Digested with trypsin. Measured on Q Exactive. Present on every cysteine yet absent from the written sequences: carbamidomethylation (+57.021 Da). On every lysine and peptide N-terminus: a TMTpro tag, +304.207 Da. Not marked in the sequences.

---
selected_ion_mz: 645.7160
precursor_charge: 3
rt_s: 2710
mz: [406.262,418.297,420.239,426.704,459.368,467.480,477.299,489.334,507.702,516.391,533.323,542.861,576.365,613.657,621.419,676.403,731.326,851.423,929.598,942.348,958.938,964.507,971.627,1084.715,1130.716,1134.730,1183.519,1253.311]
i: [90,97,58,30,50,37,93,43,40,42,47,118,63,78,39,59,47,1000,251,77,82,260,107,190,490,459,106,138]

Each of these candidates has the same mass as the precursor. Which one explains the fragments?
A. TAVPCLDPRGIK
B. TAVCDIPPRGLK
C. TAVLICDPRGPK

It is B, TAVCDIPPRGLK.

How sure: almost certain, 99%
What each peak is: [(621.419, "y3"), (971.627, "y6"), (1084.715, "y7"), (542.861, "y7++"), (406.262, "b1"), (477.299, "b2"), (576.365, "b3"), (851.423, "b5"), (964.507, "b6")]